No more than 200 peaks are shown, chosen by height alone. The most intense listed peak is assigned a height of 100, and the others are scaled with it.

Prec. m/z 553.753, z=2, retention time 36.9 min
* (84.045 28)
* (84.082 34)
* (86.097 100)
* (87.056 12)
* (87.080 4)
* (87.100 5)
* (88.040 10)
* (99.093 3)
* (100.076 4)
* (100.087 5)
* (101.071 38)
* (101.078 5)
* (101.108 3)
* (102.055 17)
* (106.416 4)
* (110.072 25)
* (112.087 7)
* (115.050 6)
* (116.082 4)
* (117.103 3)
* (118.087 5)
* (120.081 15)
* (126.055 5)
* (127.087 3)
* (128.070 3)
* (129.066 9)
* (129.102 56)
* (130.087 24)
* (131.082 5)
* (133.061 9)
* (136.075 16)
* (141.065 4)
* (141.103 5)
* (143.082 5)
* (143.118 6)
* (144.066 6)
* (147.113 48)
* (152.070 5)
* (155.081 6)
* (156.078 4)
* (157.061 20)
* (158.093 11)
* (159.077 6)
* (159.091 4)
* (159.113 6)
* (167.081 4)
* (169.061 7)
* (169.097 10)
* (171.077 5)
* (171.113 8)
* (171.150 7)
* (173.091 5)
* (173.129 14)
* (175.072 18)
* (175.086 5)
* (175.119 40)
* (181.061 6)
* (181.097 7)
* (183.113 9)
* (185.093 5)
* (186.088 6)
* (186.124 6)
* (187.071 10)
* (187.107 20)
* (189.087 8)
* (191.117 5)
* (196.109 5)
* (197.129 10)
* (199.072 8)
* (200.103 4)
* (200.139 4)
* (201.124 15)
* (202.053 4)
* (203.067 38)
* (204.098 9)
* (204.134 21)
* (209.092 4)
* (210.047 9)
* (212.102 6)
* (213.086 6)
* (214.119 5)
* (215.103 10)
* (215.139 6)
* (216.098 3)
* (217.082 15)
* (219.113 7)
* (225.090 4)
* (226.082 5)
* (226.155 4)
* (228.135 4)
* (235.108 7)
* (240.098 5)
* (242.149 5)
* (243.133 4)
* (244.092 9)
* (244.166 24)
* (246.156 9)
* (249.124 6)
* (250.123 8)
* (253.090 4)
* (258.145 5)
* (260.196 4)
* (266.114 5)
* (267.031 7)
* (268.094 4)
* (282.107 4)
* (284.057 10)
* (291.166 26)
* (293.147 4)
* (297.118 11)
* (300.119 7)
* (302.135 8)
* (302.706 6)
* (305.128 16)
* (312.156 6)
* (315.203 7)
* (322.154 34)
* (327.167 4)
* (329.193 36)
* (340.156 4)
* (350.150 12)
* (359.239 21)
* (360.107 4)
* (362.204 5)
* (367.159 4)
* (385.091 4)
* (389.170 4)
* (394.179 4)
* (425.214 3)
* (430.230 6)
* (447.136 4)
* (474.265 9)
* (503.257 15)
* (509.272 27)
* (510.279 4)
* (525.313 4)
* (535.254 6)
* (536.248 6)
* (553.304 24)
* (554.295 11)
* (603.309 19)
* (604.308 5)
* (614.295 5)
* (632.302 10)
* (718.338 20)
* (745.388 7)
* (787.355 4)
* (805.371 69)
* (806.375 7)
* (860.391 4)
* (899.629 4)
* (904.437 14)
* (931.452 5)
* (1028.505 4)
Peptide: SDVSDEDIAR
Reliability: very strong
Modified residues: none; Intensity explained: 28%; Bonds covered: 8 of 9; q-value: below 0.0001; Organism: Caenorhabditis elegans; Precursor neutral mass: 1105.491 Da; Residues whose order the peaks leave open: S1-D2
Peak identities: Imm-L/I at 86.097 | y7 at 805.371 | y1 at 175.119 | b2 at 203.067 | Imm-E-H2O at 84.045 | y3 at 359.239 | y6 at 718.338 | y5 at 603.309 | a2 at 175.072 | Imm-E at 102.055 | y8 at 904.437 | y1-NH3 at 158.093 | Imm-D at 88.040 | y4 at 474.265 | y2 at 246.156 | b3 at 302.135 | Imm-R-NH3 at 112.087 | y7+i at 806.375 | y5+i at 604.308 | Imm-L/I+i at 87.100 | SDED internal at 447.136 | y7-H2O at 787.355 | b4 at 389.170 | y7-H2O(2+) at 394.179

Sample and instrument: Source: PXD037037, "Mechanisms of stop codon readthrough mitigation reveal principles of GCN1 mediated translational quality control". Species listed for the study: Caenorhabditis elegans and Homo sapiens. Digest: trypsin. The instrument in this experiment was Q Exactive HF; ions were fragmented by HCD.